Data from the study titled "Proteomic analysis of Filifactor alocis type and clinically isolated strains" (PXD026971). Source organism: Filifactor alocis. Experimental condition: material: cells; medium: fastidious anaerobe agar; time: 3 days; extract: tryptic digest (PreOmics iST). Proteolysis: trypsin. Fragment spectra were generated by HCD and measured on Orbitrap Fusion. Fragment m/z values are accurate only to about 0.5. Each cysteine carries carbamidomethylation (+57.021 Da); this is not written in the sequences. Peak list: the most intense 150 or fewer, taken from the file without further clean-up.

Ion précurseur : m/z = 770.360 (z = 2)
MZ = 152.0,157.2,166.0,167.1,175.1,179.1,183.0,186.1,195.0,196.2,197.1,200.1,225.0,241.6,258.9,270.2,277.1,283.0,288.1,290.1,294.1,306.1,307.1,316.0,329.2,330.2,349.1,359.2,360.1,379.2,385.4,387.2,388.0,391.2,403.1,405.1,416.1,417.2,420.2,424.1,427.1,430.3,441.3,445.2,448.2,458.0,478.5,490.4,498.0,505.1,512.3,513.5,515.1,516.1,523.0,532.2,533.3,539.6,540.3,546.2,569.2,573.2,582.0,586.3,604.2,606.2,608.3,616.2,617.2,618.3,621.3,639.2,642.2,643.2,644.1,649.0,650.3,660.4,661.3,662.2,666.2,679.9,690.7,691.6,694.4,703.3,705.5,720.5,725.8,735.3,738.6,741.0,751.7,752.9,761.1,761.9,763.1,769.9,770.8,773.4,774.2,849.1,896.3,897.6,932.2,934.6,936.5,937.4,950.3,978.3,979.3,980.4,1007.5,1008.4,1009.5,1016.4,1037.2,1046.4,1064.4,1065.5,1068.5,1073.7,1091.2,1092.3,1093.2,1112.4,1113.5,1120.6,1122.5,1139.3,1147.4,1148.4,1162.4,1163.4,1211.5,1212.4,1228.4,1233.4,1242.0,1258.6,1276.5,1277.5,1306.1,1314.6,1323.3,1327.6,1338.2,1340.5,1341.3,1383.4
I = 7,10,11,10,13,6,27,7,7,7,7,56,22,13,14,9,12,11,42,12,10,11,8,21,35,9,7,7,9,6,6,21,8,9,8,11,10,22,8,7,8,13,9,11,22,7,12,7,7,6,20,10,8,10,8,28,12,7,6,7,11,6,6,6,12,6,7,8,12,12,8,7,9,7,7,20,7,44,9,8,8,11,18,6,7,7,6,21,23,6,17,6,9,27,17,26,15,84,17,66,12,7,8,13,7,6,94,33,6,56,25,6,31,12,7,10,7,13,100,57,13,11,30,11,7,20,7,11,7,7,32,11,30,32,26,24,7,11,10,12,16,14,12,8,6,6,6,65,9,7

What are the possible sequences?
AQEM[Oxidation]GAYLQDELR (confidence 0.99)

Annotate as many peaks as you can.
1064.4  y9
936.5  y7
773.4  y6
1340.5  y11
1065.5  y9 M+1
200.1  b2
660.4  y5
288.1  y2
329.2  b3
937.4  y7 M+1
1007.5  y8
532.2  y4
183.0  b2-NH3
1211.5  y10
1212.4  y10 M+1
448.2  a4
417.2  y3
387.2  y6++
175.1  y1
774.2  y6 M+1
604.2  b6
516.1  b5-NH3
270.2  y2-H2O
642.2  y5-H2O
1341.3  y11 M+1
661.3  y5 M+1
515.1  b5-H2O or y4-NH3
458.0  b4-H2O
606.2  y10++
505.1  a5

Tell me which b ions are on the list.
b2, b3 and b6.

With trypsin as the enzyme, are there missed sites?
No missed cleavages.

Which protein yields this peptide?
Acetylornithine aminotransferase (argD, D6GTY0), residues 313 to 325.